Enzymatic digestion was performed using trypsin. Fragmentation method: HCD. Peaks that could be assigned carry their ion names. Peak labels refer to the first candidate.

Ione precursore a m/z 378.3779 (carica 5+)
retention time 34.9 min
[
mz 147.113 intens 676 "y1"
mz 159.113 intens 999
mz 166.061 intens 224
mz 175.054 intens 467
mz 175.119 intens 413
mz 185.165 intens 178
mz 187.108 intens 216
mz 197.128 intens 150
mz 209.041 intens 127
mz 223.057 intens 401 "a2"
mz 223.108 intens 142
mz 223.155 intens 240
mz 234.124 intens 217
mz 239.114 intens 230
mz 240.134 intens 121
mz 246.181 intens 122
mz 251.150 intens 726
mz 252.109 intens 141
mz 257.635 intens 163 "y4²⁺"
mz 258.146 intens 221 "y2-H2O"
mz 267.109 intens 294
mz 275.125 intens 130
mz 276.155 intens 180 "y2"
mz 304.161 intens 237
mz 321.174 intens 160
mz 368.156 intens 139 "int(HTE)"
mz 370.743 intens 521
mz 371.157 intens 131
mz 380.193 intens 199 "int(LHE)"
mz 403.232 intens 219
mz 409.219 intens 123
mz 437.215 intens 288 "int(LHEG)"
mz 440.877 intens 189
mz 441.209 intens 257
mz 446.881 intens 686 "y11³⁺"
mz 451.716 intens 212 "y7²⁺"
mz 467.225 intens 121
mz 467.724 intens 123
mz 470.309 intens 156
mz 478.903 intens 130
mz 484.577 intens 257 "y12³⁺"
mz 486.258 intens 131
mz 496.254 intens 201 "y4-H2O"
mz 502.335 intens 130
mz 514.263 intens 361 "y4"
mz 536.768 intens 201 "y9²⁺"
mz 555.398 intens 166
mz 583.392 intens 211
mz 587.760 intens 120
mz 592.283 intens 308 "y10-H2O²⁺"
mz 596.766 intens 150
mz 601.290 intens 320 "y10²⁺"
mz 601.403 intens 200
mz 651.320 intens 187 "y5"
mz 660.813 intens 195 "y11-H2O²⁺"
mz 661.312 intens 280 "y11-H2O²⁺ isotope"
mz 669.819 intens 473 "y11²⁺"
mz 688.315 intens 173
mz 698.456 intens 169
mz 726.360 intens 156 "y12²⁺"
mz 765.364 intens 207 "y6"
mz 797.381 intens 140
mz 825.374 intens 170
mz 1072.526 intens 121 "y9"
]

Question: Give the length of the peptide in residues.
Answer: Residue count: 16.

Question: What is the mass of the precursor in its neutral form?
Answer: That works out to 1886.853 Da: (m/z − 1.00728) × 5.

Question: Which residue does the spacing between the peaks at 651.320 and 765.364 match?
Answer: Taking the difference yields 114.044, in agreement with asparagine (N), residue mass 114.043.

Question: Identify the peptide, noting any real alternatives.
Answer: TC[+45.9877]SVLHEGLHNHHTEK
Confidence: 0.99